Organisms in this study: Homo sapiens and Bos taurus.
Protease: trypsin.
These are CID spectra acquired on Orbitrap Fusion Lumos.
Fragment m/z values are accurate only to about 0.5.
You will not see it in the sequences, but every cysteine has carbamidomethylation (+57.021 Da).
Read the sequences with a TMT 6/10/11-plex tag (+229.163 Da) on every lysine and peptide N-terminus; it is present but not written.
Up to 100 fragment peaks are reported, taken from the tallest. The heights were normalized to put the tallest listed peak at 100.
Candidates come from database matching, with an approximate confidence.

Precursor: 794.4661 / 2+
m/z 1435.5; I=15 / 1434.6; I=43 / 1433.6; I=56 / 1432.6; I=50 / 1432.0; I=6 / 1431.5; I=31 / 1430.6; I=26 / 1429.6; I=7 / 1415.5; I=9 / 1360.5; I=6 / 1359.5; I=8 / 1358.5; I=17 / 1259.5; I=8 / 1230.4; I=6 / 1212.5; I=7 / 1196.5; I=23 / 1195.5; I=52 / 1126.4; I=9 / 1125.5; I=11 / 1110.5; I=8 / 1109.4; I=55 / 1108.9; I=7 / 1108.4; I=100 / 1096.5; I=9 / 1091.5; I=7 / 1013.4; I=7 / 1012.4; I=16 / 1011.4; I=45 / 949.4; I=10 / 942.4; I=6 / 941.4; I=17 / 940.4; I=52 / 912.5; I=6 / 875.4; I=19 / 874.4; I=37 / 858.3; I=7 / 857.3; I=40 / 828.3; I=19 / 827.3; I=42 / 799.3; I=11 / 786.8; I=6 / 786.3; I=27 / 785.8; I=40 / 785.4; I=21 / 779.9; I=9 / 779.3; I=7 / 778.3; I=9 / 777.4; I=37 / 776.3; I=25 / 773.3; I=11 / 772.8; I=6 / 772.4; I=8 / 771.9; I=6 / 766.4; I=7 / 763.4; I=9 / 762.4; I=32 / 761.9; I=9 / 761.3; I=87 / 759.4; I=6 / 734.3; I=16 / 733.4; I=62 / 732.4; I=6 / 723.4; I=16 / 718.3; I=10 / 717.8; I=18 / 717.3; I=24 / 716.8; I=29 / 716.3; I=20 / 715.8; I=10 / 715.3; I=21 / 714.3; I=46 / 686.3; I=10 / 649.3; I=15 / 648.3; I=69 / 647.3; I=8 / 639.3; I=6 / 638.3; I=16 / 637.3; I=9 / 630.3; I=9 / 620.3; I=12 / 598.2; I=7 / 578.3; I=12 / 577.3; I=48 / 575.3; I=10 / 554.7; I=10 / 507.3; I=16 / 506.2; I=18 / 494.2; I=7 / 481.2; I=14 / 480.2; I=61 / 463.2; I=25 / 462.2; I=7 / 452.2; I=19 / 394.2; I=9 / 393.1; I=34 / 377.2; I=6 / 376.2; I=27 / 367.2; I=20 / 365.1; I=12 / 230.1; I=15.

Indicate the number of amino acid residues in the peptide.
10 residues long.

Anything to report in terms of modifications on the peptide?
No, none to report.

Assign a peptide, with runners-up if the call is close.
YSPHLLANSK
Confidence: 0.99
Other possibilities: none close

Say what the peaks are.
365.1 [a(1)], 376.2 [y(1)], 377.2 [y(1) iso1], 393.1 [b(1)], 394.2 [b(1) iso1], 452.2 [a(2)], 462.2 [b(2)-18], 463.2 [y(2)], 480.2 [b(2)], 481.2 [b(2) iso1], 506.2 [y(7)^2+ or b(7)^2+], 577.3 [y(3)], 578.3 [y(3) iso1], 648.3 [y(4)], 649.3 [y(4) iso1], 686.3 [a(4)], 714.3 [b(4)], 715.3 [b(4) iso1], 761.3 [y(5)], 785.8 [p-18^2+], 799.3 [a(5)], 827.3 [b(5)], 828.3 [b(5) iso1], 874.4 [y(6)], 875.4 [y(6) iso1], 912.5 [a(6)], 940.4 [b(6)], 941.4 [b(6) iso1], 1011.4 [y(7) or b(7)], 1091.5 [y(8)-17], 1108.4 [y(8)], 1125.5 [b(8)], 1126.4 [b(8) iso1], 1195.5 [y(9)], 1196.5 [y(9) iso1], 1212.5 [b(9)]